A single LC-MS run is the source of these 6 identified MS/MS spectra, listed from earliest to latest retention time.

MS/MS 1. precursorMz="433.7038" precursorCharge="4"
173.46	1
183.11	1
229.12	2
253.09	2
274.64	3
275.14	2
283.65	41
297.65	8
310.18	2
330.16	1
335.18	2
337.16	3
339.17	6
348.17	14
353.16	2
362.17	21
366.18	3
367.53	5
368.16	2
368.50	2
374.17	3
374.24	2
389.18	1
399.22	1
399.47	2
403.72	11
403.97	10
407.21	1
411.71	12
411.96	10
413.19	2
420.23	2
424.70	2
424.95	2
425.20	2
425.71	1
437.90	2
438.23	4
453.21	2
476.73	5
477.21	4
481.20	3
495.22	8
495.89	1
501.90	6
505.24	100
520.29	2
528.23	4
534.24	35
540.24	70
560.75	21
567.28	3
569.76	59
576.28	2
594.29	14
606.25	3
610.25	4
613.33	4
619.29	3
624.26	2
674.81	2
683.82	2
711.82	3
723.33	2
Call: LDHEVEGGRGDEQYK
ID confidence: secure, 99%
Explained peaks: 310.18 (y2), 438.23 (y3), 567.28 (y4), 476.73 (y8++), 505.24 (y9++), 337.16 (y9+++), 569.76 (y10++), 619.29 (y11++), 683.82 (y12++), 501.90 (y13+++), 540.24 (y14+++), 229.12 (b2), 366.18 (b3), 495.22 (b4), 594.29 (b5), 297.65 (b5++), 723.33 (b6), 362.17 (b6++), 389.18 (b11+++), 711.82 (b13++), 420.23 (y3-H2O), 560.75 (y10-H2O++), 674.81 (y12-H2O++), 576.28 (b5-H2O), 353.16 (b6-H2O++), 253.09 (internal DH), 481.20 (internal DHEV)

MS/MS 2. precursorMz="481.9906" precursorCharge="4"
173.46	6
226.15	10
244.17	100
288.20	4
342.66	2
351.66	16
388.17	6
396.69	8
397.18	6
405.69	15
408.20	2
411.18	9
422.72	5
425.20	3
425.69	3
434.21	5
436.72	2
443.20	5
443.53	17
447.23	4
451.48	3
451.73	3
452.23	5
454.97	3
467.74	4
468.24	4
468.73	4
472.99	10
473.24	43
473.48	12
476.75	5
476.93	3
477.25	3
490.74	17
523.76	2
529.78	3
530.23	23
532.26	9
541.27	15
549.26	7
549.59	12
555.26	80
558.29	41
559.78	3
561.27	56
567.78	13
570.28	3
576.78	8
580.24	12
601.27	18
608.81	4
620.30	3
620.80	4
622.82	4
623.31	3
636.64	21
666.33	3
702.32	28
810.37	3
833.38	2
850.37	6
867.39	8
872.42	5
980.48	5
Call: QLHTNSEGITASNGRDPK
ID confidence: secure, 99%
Explained peaks: 244.17 (y2), 422.72 (y8++), 473.24 (y9++), 529.78 (y10++), 558.29 (y11++), 622.82 (y12++), 666.33 (y13++), 810.37 (b7), 405.69 (b7++), 867.39 (b8), 434.21 (b8++), 980.48 (b9), 490.74 (b9++), 541.27 (b10++), 576.78 (b11++), 620.30 (b12++), 561.27 (b16+++), 226.15 (y2-H2O), 396.69 (b7-H2O++), 397.18 (b7-NH3++), 850.37 (b8-NH3), 425.20 (b8-H2O++), 425.69 (b8-NH3++), 532.26 (b10-H2O++), 567.78 (b11-H2O++), 443.20 (internal NGRD), 620.80 (b12++ 13C)

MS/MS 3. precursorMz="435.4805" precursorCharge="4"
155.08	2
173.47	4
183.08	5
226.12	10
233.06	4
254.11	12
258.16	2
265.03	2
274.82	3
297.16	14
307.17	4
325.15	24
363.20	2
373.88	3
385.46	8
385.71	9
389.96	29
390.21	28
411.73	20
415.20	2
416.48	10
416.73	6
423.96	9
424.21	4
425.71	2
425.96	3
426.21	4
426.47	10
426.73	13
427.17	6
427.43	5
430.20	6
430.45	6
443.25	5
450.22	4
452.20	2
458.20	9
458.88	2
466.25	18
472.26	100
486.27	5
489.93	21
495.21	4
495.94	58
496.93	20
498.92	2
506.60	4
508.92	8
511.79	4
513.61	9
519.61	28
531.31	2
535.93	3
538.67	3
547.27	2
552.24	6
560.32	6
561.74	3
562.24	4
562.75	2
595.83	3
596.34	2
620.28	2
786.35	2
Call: (pyro)-QAAASHAPSLPERVHGK
ID confidence: secure, 99%
Explained peaks: 411.73 (y7++), 274.82 (y7+++), 511.79 (y9++), 560.32 (y10++), 373.88 (y10+++), 595.83 (y11++), 443.25 (y12+++), 472.26 (y13+++), 495.94 (y14+++), 519.61 (y15+++), 389.96 (y15++++), 183.08 (b2), 254.11 (b3), 325.15 (b4), 620.28 (b7), 786.35 (b9-H2O), 450.22 (b10-H2O++), 155.08 (a2), 226.12 (a3), 297.16 (a4), 390.21 (y15++++ 13C)

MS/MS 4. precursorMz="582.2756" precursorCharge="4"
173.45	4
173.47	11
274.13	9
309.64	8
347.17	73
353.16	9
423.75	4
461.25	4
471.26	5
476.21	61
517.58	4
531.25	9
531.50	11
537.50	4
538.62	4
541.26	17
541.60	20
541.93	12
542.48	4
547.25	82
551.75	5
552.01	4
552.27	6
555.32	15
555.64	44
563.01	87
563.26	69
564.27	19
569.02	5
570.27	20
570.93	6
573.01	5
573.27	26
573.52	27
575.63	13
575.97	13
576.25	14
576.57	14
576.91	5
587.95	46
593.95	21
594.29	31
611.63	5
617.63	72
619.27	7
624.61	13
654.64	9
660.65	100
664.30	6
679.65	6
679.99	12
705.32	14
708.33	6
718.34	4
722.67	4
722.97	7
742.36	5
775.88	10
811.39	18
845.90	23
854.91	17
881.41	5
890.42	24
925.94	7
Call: VSPC(cam)HSRQPSVISDASAAEGDR
ID confidence: probable, 90%
Explained peaks: 347.17 (y3), 476.21 (y4), 547.25 (y5), 274.13 (y5++), 309.64 (y6++), 705.32 (y7), 353.16 (y7++), 775.88 (b14++), 517.58 (b14+++), 811.39 (b15++), 541.26 (b15+++), 854.91 (b16++), 570.27 (b16+++), 890.42 (b17++), 593.95 (b17+++), 925.94 (b18++), 617.63 (b18+++), 660.65 (b19+++), 679.65 (b20+++), 845.90 (b16-H2O++), 881.41 (b17-H2O++), 541.60 (b15+++ 13C), 594.29 (b17+++ 13C), 679.99 (b20+++ 13C)

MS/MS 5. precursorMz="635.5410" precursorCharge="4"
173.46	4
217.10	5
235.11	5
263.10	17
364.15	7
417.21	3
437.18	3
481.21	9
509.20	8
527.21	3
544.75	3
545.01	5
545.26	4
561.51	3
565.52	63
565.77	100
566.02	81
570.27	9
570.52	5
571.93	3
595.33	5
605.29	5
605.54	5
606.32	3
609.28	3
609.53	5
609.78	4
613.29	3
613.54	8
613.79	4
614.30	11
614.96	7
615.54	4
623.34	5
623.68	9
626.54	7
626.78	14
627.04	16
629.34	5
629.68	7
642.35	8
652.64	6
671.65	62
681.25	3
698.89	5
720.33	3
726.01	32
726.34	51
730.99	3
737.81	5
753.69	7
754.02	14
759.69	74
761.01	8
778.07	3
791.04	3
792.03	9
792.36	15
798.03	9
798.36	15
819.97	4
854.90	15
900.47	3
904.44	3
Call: FDTYGDGM(ox)GRYNVFNFQHIGGK
ID confidence: probable, 90%
Explained peaks: 900.47 (y8), 614.30 (y16+++), 652.64 (y17+++), 671.65 (y18+++), 726.01 (y19+++), 544.75 (y19++++), 759.69 (y20+++), 798.03 (y21+++), 263.10 (b2), 364.15 (b3), 527.21 (b4), 509.20 (b4-H2O), 681.25 (b6-H2O), 737.81 (b13-H2O++), 235.11 (a2), 545.01 (y19++++ 13C), 545.26 (y19++++ 13C2), 726.34 (y19+++ 13C), 798.36 (y21+++ 13C)

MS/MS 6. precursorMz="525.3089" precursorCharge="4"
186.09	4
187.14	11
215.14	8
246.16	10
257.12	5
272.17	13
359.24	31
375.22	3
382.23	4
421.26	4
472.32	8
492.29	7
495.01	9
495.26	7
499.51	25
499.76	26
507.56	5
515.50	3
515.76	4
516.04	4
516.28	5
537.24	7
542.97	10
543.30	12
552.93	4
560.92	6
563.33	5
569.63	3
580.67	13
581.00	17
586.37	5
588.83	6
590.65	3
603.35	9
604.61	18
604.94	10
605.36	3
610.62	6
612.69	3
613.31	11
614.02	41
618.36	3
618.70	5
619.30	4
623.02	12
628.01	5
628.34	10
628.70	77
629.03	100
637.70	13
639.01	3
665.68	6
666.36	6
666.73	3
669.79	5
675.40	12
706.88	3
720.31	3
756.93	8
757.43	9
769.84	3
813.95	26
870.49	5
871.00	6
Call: TLAVLDRERVPVYNLIAR
ID confidence: probable, 90%
Explained peaks: 246.16 (y2), 359.24 (y3), 472.32 (y4), 586.37 (y5), 375.22 (y6++), 628.70 (y16+++), 215.14 (b2), 675.40 (b12++), 756.93 (b13++), 813.95 (b14++), 542.97 (b14+++), 870.49 (b15++), 580.67 (b15+++), 618.36 (b16+++), 187.14 (a2), 543.30 (b14+++ 13C), 581.00 (b15+++ 13C), 618.70 (b16+++ 13C), 629.03 (y16+++ 13C), 757.43 (b13++ 13C), 871.00 (b15++ 13C)

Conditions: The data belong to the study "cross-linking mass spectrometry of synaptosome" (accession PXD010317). The sample under study is from Mus musculus. Synaptosomes/microsomes isolated by sucrose-gradient centrifugation, cross-linked with 1 mM DSSO, reduced, alkylated, Lys-C/trypsin digested, SCX fractionated; C18 reversed-phase LC on Orbitrap with CID-MS2-MS3-ETD-MS2 acquisition. Sample details: run type: fraction series; strain: C57BL/6; material: hippocampus; extract: synaptosome fraction; treatment: DSSO cross-linking; fraction: SCX fraction 19. Digested with trypsin. Acquired on LTQ Orbitrap Elite with CID.